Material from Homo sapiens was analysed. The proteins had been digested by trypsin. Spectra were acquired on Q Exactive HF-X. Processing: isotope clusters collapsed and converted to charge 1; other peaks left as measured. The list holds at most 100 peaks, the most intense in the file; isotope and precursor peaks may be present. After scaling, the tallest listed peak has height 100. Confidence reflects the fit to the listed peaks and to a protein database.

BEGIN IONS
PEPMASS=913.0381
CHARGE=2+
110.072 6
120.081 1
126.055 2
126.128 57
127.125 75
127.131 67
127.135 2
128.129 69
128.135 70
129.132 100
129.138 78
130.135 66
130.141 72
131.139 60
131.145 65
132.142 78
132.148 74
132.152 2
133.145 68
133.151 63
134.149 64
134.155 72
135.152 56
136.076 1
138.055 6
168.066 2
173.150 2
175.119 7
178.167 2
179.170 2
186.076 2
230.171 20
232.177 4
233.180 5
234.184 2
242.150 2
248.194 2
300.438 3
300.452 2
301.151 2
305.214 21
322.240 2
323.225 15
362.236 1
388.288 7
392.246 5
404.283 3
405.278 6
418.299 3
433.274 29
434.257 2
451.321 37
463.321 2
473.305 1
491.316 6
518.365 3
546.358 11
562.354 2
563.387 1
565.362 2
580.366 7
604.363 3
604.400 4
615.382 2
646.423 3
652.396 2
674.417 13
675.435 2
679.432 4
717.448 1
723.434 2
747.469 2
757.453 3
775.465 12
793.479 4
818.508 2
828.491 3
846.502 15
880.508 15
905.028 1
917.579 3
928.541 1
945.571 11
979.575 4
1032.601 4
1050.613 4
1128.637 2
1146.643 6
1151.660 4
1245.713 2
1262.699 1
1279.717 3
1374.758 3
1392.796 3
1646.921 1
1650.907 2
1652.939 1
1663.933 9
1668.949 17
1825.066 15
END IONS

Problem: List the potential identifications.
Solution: (+304.21)-QLQTAVSNVEK(+304.21)
Reliability: firm, 99%

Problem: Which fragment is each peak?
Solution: 129.13 = reporter ion, 129.14 = reporter ion, 132.14 = reporter ion, 127.13 = reporter ion, 132.15 = reporter ion, 134.16 = reporter ion, 130.14 = reporter ion, 128.14 = reporter ion, 128.13 = reporter ion, 133.15 = reporter ion, 127.13 = reporter ion, 130.14 = reporter ion, 131.15 = reporter ion, 134.15 = reporter ion, 133.15 = reporter ion, 131.14 = reporter ion, 126.13 = reporter ion, 135.15 = reporter ion, 451.32 = y1, 433.27 = b1, 305.21 = intact tag, 846.50 = b5, 880.51 = y5, 1825.07 = precursor, 674.42 = b3, 775.47 = b4, 945.57 = b6, 546.36 = b2, 580.37 = y2, 1146.64 = b8, 405.28 = a1, 793.48 = y4, 679.43 = y3, 1151.66 = y8, 979.58 = y6, 1032.60 = b7, 1050.61 = y7, 757.45 = b4-H2O, 518.37 = a2, 828.49 = b5-H2O, 1374.76 = b10, 917.58 = a6, 646.42 = a3, 1279.72 = y9, 1392.80 = y10, 818.51 = a5, 132.15 = reporter ion, 1128.64 = b8-H2O, 562.35 = y2-H2O, 242.15 = internal-LQ, 747.47 = a4, 127.14 = reporter ion, 1245.71 = b9, 301.15 = internal-QTA, 1262.70 = y9-NH3, 928.54 = b6-NH3

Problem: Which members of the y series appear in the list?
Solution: y1, y2, y3, y4, y5, y6, y7, y8, y9 and y10.